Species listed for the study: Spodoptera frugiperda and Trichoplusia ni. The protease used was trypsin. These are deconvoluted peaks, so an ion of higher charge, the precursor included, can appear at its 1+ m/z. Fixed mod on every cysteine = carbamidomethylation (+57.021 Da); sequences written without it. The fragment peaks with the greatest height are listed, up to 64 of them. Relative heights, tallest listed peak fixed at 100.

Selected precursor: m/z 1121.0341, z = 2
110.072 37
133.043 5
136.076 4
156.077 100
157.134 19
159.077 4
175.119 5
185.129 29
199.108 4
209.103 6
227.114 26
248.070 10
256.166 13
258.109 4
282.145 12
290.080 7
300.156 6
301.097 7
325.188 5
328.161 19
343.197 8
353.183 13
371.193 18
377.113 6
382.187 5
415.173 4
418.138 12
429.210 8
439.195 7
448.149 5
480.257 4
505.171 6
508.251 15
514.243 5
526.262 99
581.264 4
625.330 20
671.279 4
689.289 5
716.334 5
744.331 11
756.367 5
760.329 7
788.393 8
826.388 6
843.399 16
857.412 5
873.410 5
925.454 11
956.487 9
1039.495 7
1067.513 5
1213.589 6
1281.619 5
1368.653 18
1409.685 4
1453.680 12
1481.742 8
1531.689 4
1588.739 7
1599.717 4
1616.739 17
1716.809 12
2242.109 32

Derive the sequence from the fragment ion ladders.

Precursor neutral mass is 2240.054 Da (m/z 1121.0341, charge state 2+).

y ladder (C-terminus first), start = water + proton (19.018):
y1 156.077: +137.059 = H
y2 227.114: +71.037 = A
y3 328.161: +101.047 = T
y4 429.210: +101.049 = T
y5 526.262: +97.052 = P
y6 625.330: +99.068 = V
y7 788.393: +163.063 = Y
y8 925.454: +137.061 = H
y9 1039.495: +114.041 = N
y11 1281.619: +242.124 = a gap that could be E + L/I, or K + N
y12 1368.653: +87.034 = S
y13 1481.742: +113.089 = L/I
Intact peptide (MH+) less the final y ion: 759.32 = a gap, left open

b ladder, starting at 1.007 for a proton, read from the N-terminus:
b2 185.129: +184.122 = a gap that could be A + L/I
b3 256.166: +71.037 = A
b4 343.197: +87.031 = S
b ion 760.329: +417.132 = a gap, left open
b ion 873.410: +113.081 = L/I
b ion 1453.680: +580.270 = a gap, left open
b ion 1616.739: +163.059 = Y

Sequence with mass gaps: <gap 184.122>AS<gap 417.132>LS<gap 242.124>NHYVPTTAH. Read L as L or I.

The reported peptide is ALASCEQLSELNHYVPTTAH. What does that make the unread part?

Gap 184.122 -> AL (184.121)
Gap 417.132 -> C(cam)EQ (417.132)
Gap 242.124 -> EL (242.127)
The peptide's calculated mass is 2240.053 Da.

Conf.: confident, 99%
Annotated peaks: H immonium = 110.072; C(cam) immonium = 133.043; Y immonium = 136.076; y1 = 156.077; a2 = 157.134; internal-AS = 159.077; b2 = 185.129; internal-PT = 199.108; y2-H2O = 209.103; y2 = 227.114; internal-SC = 248.070; b3 = 256.166; internal-EQ = 258.109; internal-PTT-H2O = 282.145; internal-CE = 290.080; internal-PTT = 300.156; b4-H2O = 325.188; y3 = 328.161; b4 = 343.197; internal-EQL-H2O = 353.183; internal-EQL = 371.193; internal-SCE = 377.113; internal-NHY = 415.173; internal-CEQ = 418.138; y4 = 429.210; internal-ASCE = 448.149; internal-SCEQ = 505.171; y5-H2O = 508.251; internal-NHYV = 514.243; y5 = 526.262; y6 = 625.330; b7 = 760.329; y7 = 788.393; b8 = 873.410; y8 = 925.454; y9 = 1039.495; y11 = 1281.619; y12 = 1368.653; b13 = 1453.680; y13 = 1481.742; a14 = 1588.739; b14-NH3 = 1599.717; b14 = 1616.739